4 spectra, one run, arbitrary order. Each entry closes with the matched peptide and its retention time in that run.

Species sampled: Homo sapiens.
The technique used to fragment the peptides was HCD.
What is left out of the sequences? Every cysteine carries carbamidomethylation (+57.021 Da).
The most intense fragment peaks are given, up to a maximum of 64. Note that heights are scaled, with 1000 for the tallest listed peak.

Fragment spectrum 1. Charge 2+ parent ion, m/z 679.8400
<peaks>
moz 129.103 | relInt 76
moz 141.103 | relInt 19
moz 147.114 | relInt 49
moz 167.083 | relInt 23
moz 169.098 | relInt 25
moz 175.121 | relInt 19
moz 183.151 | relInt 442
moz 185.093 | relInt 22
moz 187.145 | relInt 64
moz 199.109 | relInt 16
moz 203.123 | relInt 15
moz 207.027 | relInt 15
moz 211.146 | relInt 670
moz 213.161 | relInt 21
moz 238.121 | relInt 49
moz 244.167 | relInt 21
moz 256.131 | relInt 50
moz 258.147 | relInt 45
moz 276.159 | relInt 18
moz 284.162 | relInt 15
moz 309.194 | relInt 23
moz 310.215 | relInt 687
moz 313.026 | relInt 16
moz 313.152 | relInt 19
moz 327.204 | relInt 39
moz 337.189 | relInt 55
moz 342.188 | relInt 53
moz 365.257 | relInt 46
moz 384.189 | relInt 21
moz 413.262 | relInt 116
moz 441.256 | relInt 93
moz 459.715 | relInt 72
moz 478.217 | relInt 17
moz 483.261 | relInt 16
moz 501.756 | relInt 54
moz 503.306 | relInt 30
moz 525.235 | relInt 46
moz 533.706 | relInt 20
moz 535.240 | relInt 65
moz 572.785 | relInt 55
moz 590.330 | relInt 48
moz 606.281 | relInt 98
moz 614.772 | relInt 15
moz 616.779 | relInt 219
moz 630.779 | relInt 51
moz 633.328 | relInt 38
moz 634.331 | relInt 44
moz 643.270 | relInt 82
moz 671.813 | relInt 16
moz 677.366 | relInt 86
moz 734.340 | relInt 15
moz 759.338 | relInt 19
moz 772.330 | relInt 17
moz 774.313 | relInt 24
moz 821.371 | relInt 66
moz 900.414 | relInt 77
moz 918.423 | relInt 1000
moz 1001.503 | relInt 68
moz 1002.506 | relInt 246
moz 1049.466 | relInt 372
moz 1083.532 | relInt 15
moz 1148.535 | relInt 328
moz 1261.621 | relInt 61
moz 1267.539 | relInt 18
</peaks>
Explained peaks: y1+ at 147.114, y2+ at 276.159, y4+ at 478.217, y5+ at 535.240, y6+ at 606.281, y7+ at 734.340, y8+ at 821.371, y9+ at 918.423, y9++ at 459.715, y10+ at 1049.466, y10++ at 525.235, y11+ at 1148.535, y12+ at 1261.621, b2+ at 211.146, b3+ at 310.215, b4+ at 441.256, b11+ at 1083.532, y1-H2O+ at 129.103, y2-H2O+ at 258.147, y9-H2O+ at 900.414, a2+ at 183.151, a4+ at 413.262, internal PS-H2O at 167.083, internal PS at 185.093, internal LV at 213.161, internal PSQ at 313.152, internal PSQA at 384.189
Sequences that fit:
1) PLVMPSQAGSDEK (0.99)
tR = 33.8 min

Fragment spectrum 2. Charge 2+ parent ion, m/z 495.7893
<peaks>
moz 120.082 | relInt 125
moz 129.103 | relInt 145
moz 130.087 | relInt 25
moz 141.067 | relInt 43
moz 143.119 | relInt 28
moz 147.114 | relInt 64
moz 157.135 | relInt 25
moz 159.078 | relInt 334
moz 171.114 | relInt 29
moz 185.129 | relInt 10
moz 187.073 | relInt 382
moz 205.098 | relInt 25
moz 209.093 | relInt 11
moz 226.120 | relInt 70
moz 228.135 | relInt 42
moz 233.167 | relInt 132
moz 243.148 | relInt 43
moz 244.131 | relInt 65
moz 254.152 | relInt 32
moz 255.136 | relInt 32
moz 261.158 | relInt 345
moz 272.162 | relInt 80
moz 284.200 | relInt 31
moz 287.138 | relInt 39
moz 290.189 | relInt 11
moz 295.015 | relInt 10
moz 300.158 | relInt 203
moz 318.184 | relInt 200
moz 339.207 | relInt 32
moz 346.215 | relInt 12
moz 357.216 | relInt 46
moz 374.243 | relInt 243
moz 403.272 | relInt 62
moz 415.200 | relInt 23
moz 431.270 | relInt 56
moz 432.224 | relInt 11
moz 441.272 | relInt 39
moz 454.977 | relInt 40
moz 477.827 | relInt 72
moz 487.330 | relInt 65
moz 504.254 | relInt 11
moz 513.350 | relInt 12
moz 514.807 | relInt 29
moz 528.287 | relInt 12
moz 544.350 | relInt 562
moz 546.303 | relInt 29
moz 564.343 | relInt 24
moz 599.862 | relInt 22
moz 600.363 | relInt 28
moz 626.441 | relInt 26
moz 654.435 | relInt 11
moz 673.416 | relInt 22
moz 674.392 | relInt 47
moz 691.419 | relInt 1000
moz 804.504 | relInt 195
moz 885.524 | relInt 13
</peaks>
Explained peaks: y1+ at 147.114, y2+ at 261.158, y3+ at 374.243, y4+ at 487.330, y5+ at 544.350, y6+ at 691.419, y6++ at 346.215, y7+ at 804.504, b2+ at 187.073, b3+ at 300.158, b5+ at 504.254, y1-H2O+ at 129.103, y1-NH3+ at 130.087, y2-H2O+ at 243.148, y2-NH3+ at 244.131, y3-NH3+ at 357.216, y6-NH3+ at 674.392, a2+ at 159.078, a3+ at 272.162, internal GI-CO at 143.119, internal AI-CO at 157.135, internal GI at 171.114, internal AI at 185.129, internal FG at 205.098, internal LN at 228.135, internal GIL at 284.200, internal IFG at 318.184, internal IFGI at 431.270, immonium F at 120.082
Sequences that fit:
1) DAIFGILNK (0.99)
tR = 53.7 min

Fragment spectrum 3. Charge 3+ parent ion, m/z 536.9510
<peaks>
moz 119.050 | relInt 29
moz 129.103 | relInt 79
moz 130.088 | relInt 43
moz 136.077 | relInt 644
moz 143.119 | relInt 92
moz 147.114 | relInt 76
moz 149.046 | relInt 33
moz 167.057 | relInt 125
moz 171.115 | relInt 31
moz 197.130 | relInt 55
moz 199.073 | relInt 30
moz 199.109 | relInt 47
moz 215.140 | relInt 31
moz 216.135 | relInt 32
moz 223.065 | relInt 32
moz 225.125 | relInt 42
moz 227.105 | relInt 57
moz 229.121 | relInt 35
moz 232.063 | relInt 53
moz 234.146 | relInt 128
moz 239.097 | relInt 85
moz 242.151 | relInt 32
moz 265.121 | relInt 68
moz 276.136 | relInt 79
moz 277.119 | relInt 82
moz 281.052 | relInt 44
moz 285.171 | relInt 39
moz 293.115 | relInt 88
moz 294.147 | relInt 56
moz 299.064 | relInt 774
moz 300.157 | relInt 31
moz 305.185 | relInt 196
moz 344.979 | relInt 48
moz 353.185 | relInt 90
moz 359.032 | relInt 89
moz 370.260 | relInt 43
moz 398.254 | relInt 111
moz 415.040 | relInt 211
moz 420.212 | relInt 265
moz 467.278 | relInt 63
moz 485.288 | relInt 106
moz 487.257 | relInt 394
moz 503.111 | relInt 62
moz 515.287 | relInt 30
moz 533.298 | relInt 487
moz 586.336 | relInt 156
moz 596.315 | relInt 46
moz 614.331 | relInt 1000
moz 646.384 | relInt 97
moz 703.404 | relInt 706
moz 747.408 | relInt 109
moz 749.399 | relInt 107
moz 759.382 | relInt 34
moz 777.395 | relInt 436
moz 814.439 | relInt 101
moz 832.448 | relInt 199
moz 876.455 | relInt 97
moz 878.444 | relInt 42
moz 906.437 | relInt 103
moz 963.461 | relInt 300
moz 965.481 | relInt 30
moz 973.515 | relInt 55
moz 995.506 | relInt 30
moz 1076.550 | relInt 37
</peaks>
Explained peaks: y1+ at 147.114, y2+ at 234.146, y3+ at 305.185, y4+ at 420.212, y5+ at 533.298, y6+ at 646.384, y7+ at 703.404, y8+ at 832.448, y9+ at 995.506, b2+ at 285.171, b3+ at 398.254, b4+ at 485.288, b5+ at 614.331, b6+ at 777.395, b7+ at 906.437, b8+ at 963.461, b9+ at 1076.550, y1-H2O+ at 129.103, y1-NH3+ at 130.088, y2-H2O+ at 216.135, y5-H2O+ at 515.287, y8-H2O+ at 814.439, b4-H2O+ at 467.278, b5-H2O+ at 596.315, b6-H2O+ at 759.382, a3+ at 370.260, a5+ at 586.336, a6+ at 749.399, a7+ at 878.444, internal GI-CO at 143.119, internal GI at 171.115, internal LD at 229.121, internal QL at 242.151, internal EY-CO at 265.121, internal EY at 293.115, internal EGI at 300.157, immonium Y at 136.077
Sequences that fit:
1) RQLSEYEGILDASK (0.99)
tR = 42.7 min

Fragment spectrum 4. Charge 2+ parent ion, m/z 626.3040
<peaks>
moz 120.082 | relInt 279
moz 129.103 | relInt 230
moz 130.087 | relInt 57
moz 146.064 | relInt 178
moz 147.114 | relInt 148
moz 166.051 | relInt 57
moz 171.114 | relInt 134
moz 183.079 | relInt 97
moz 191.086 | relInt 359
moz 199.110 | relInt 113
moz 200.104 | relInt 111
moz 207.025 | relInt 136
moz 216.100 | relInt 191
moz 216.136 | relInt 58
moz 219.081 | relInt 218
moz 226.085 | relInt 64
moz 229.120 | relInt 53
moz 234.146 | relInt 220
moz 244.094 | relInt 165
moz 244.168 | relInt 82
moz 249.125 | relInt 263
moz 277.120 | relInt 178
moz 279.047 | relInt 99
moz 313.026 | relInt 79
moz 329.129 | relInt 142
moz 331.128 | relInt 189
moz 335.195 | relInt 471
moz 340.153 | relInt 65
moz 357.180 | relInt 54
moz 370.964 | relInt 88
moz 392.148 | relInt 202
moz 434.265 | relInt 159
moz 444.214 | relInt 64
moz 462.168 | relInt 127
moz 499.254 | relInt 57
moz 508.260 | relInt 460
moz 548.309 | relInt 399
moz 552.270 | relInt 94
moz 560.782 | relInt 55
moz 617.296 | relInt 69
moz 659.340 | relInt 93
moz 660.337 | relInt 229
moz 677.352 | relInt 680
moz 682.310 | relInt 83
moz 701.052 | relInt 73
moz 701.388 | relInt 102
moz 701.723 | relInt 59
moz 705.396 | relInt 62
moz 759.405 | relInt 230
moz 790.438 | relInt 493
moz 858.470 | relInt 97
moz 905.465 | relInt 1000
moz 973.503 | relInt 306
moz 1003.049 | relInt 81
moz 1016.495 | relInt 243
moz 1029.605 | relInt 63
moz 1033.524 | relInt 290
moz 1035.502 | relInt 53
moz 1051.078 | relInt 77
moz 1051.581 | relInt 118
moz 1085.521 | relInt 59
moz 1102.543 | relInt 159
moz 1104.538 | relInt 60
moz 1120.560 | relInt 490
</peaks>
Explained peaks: y1+ at 147.114, y2+ at 234.146, y3+ at 335.195, y4+ at 434.265, y5+ at 548.309, y6+ at 677.352, y7+ at 790.438, y8+ at 905.465, y9+ at 1033.524, y10+ at 1120.560, y10++ at 560.782, b2+ at 219.081, b4+ at 462.168, y1-H2O+ at 129.103, y1-NH3+ at 130.087, y2-H2O+ at 216.136, y6-H2O+ at 659.340, y9-NH3+ at 1016.495, y9-H2O++ at 508.260, y10-H2O+ at 1102.543, y10-NH3++ at 552.270, b3-H2O+ at 329.129, a2+ at 191.086, prec-H2O++ at 617.296, internal SQ at 216.100, internal DL at 229.120, internal QD at 244.094, internal SQD at 331.128, internal QDL at 357.180, internal SQDL at 444.214
Sequences that fit:
1) MSQDLENVTSK (0.99)
tR = 30.6 min